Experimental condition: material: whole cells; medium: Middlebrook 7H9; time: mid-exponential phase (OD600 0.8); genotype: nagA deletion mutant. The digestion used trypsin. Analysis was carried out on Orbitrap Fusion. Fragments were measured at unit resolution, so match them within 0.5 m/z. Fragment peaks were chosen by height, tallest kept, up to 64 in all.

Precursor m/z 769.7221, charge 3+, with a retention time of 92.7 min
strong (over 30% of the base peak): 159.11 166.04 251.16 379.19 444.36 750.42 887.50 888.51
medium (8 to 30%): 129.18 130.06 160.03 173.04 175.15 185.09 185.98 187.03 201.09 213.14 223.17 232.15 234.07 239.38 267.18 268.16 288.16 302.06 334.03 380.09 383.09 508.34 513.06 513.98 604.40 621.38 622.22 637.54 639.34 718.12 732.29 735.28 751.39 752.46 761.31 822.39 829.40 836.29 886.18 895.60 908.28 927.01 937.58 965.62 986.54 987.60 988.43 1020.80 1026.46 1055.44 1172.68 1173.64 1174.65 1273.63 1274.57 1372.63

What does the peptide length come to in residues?
20 amino acid residues.

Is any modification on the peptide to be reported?
No.

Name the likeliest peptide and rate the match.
{"LHQGVDGEVVTWVHELEFGR": "very high"}

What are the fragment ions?
251.16  b2
887.50  y7
159.11  Imm-W
379.19  y3 or b3
444.36  y7^2
750.42  y6
888.51  y7 iso1
986.54  y8
223.17  a2
1273.63  y10
621.38  y5
987.60  y8 iso1
1372.63  y11
732.29  y19^3 or y6-H2O
637.54  y10^2
1274.57  y10 iso1
1172.68  y9
175.15  y1
836.29  b8
751.39  y6 iso1
232.15  y2
829.40  y14^2
508.34  y4

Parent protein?
Thymidylate kinase (MSMEG_1873, A0QTK1), residues 108 to 127.

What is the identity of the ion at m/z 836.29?
The annotation at m/z 836.29 is b8, which stands for the first 8 residues (LHQGVDGE), charge 1+.

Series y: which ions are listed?
y1, y2, y4, y5, y6, y7, y8, y9, y10, y11 and y14.

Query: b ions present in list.
b2 and b8.